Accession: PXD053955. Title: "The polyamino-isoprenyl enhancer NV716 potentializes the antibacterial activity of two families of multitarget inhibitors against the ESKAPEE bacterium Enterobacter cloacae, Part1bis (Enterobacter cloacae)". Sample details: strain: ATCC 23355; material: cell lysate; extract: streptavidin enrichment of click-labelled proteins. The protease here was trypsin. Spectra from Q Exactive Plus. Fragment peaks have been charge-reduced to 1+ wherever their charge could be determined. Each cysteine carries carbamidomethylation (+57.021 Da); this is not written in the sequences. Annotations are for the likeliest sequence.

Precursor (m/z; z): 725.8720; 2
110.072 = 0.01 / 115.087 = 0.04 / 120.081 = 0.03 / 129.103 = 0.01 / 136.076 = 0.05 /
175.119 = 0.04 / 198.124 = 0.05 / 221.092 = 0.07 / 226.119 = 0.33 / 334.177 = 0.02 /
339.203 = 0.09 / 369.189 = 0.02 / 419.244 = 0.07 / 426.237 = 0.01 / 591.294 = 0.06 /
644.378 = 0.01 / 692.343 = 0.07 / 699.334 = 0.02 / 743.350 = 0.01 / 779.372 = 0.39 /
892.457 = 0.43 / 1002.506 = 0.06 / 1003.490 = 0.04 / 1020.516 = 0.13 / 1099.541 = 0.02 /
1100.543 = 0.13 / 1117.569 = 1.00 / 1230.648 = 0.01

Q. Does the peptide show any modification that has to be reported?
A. No modifications to list.

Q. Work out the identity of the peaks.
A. 175.12 [y1 +R], 419.24 [y3 +ML], 591.29 [y5 +GD], 692.34 [y6 +T], 779.37 [y7 +S], 892.46 [y8 +I], 1020.52 [y9 +Q], 1117.57 [y10 +P], 1230.65 [y11 +I], 221.09 [b2 +YG], 334.18 [b3 +I], 1002.51 [y9-H2O], 1003.49 [y9-NH3], 1100.54 [y10-NH3], 198.12 [int. PQ-CO], 226.12 [int. PQ], 339.20 [int. IPQ], 426.24 [int. PQIS], 136.08 [immonium Y]

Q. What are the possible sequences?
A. {"YGIPQISTGDMLR": 0.99}

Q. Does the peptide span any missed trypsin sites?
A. Missed sites: 0.

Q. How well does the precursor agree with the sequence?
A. The deviation from the calculated m/z of 725.8716 is +0.6 ppm.

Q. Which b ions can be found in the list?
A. b2 and b3.